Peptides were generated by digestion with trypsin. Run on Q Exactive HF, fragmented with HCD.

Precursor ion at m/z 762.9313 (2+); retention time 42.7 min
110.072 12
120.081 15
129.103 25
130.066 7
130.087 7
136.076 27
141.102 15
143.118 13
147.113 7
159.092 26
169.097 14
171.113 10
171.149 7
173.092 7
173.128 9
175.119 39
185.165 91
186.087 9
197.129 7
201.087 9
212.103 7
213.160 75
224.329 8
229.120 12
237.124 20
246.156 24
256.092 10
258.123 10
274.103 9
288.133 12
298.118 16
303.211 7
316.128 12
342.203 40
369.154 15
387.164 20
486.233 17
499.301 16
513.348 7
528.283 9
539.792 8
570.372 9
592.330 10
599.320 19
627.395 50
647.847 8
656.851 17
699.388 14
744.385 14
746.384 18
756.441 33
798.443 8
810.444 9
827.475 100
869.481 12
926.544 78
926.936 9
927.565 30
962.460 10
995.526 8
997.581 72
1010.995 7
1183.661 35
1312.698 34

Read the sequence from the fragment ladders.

The precursor m/z of 762.9313 at charge 2+ translates to a neutral mass of 1523.848 Da.

y series, C-terminal residue first, counted from water plus a proton (19.018):
y1 147.113: +128.095 = K
y2 303.211: +156.098 = R
y4 513.348: +210.137 = tentatively L/I + P, order unknown
y5 570.372: +57.024 = G
y6 627.395: +57.023 = G
y7 756.441: +129.046 = E
y8 827.475: +71.034 = A
y9 926.544: +99.069 = V
y10 997.581: +71.037 = A
y11 1183.661: +186.080 = W
y12 1312.698: +129.037 = E
MH+ - last y ion: 212.16 = tentatively L/I + V, order unknown

b ions read from the N-terminal end; the starting point is a proton (1.007):
b2 213.160: +212.153 = tentatively L/I + V, order unknown
b3 342.203: +129.043 = E
b4 528.283: +186.080 = W
b5 599.320: +71.037 = A

Reading, N- to C-terminus: <gap 212.153>EWAVAEGG<gap 210.137>RK (unresolved stretches are given as masses).

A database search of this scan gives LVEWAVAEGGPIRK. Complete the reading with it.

Gap 212.153 -> LV (212.152)
Gap 210.137 -> PI (210.137)
Its calculated mass is 1523.846 Da, and the precursor gives 1523.848.

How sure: 99%
Peak assignments: 129.103 -> y1-H2O | 130.087 -> y1-NH3 | 143.118 -> int AV-CO | 147.113 -> y1 | 159.092 -> imm W | 171.113 -> int AV | 173.092 -> int AE-CO | 185.165 -> a2 | 201.087 -> int AE | 212.103 -> int GGP | 213.160 -> b2 | 229.120 -> int VE | 258.123 -> int WA | 288.133 -> int EW-CO | 298.118 -> int EW-H2O | 303.211 -> y2 | 316.128 -> int EW | 342.203 -> b3 | 369.154 -> int EWA-H2O | 387.164 -> int EWA | 486.233 -> int VEWA | 513.348 -> y4 | 528.283 -> b4 | 570.372 -> y5 | 592.330 -> y11^2+ | 599.320 -> b5 | 627.395 -> y6 | 647.847 -> y12-H2O^2+ | 656.851 -> y12^2+ | 756.441 -> y7 | 810.444 -> y8-NH3 | 827.475 -> y8 | 926.544 -> y9 | 997.581 -> y10 | 1183.661 -> y11 | 1312.698 -> y12